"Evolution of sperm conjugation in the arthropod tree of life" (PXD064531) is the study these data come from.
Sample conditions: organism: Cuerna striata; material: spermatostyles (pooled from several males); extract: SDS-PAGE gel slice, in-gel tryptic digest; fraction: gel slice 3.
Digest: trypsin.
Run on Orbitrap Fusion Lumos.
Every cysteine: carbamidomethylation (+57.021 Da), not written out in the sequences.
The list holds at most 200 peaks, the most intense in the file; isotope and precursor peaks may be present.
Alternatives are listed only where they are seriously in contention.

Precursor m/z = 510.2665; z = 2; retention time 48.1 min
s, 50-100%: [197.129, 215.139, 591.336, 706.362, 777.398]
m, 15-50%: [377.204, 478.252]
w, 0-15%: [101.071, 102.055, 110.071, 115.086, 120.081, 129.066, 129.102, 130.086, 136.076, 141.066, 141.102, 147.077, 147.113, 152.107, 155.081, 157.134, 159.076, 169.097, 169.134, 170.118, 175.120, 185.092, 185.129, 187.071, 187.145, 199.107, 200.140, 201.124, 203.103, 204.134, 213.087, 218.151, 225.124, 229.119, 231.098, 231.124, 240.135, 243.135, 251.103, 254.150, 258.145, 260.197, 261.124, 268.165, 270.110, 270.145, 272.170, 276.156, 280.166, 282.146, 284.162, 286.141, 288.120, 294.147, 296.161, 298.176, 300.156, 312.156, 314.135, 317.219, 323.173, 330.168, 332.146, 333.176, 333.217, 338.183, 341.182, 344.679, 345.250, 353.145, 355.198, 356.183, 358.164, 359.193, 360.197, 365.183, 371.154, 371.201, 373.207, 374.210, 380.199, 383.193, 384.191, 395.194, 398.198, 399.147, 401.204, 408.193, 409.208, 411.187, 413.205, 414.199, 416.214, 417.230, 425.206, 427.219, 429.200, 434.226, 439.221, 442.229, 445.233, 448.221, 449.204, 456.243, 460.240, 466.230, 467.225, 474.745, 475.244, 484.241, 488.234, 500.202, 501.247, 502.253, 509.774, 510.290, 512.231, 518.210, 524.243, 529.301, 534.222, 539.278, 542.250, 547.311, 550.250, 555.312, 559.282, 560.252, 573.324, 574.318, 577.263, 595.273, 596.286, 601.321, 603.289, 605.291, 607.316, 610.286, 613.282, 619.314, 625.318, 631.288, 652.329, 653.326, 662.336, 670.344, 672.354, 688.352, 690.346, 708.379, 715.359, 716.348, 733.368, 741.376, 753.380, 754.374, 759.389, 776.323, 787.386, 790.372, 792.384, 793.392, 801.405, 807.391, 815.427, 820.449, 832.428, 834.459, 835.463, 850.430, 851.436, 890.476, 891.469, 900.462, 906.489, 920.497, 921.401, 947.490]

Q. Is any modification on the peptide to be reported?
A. No modification to report.

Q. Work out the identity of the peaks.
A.
102.055 → a1
129.102 → y1-H2O
130.086 → y1-NH3
147.113 → y1
157.134 → int. IA-CO
159.076 → int. AD-CO
185.092 → int. TT-H2O
185.129 → int. IA
187.071 → int. AD
201.124 → int. DL-CO
203.103 → int. TT
213.087 → int. TE-H2O
215.139 → a2
225.124 → b2-H2O
229.119 → int. DL
231.098 → int. TE
243.135 → b2
258.145 → y2-H2O
276.156 → y2
296.161 → b3-H2O
300.156 → int. IAD
312.156 → int. DLT-H2O
314.135 → int. TTE-H2O
330.168 → int. DLT
332.146 → int. TTE
344.679 → y6-H2O++
359.193 → y3-H2O
360.197 → y3-H2O iso1
377.204 → y3
380.199 → y7-H2O++
401.204 → a4
411.187 → b4-H2O
429.200 → b4
445.233 → int. LTTE
460.240 → y4-H2O
478.252 → y4
573.324 → y5-H2O
591.336 → y5
625.318 → b6-H2O
688.352 → y6-H2O
706.362 → y6
759.389 → y7-H2O
777.398 → y7
890.476 → y8

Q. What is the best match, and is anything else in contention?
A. EIADLTTEK (very strong, 99%)

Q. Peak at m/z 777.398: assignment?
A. m/z 777.398 is y7: the last 7 residues (ADLTTEK), charge 1+.

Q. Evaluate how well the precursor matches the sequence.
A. Calculated m/z 510.2664 implies an error of +0.2 ppm.

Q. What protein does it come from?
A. Tektin (g.25433, A0A1B6GWJ6, Cuerna arida), residues 90 to 98 (shared; other genes: 1).